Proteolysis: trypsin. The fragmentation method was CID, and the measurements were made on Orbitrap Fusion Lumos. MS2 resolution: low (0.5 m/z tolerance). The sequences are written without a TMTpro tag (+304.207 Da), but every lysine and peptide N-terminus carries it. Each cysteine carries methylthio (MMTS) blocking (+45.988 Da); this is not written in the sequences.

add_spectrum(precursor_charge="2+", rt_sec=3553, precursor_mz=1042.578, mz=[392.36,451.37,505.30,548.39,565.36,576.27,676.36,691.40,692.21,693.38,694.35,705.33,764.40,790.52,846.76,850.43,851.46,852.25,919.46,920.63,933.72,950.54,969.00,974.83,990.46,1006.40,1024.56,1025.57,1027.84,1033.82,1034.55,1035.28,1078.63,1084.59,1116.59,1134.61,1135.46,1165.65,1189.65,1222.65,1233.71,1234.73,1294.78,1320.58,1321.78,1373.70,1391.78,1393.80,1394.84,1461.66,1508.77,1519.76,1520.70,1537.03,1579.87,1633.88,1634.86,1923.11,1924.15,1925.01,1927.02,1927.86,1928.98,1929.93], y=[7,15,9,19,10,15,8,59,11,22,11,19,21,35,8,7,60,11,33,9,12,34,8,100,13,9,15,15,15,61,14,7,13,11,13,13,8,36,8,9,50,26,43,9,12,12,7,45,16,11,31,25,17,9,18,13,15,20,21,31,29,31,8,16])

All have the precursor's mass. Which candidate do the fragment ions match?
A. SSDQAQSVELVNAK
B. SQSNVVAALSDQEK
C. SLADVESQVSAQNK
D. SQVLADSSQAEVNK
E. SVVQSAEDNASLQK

(C)
For the b and y ions, the match counts are 4 for A, 7 for B, 26 for C, 7 for D and 7 for E.

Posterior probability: 0.99
Marked peaks:
| m/z | ion |
|---|---|
| 451.37 | y1 |
| 565.36 | y2 |
| 693.38 | y3 |
| 764.40 | y4 |
| 851.46 | y5 |
| 950.54 | y6 |
| 1078.63 | y7 |
| 1165.65 | y8 |
| 1294.78 | y9 |
| 1393.80 | y10 |
| 1508.77 | y11 |
| 1579.87 | y12 |
| 392.36 | b1 |
| 505.30 | b2 |
| 576.27 | b3 |
| 691.40 | b4 |
| 919.46 | b6 |
| 1006.40 | b7 |
| 1134.61 | b8 |
| 1233.71 | b9 |
| 1320.58 | b10 |
| 1391.78 | b11 |
| 1519.76 | b12 |
| 1633.88 | b13 |
| 676.36 | y3-17 |
| 1116.59 | b8-18 |
| 1373.70 | b11-18 |
| 548.39 | a3 |
| 790.52 | b5 or y12^2 |
| 1033.82 | p-18^2 |
| 1034.55 | p-17^2 |
| 692.21 | b4 M+1 |
| 694.35 | y3 M+1 |
| 920.63 | b6 M+1 |
| 1135.46 | b8 M+1 |
| 1234.73 | b9 M+1 |
| 1394.84 | y10 M+1 |
| 1520.70 | b12 M+1 |
| 1634.86 | b13 M+1 |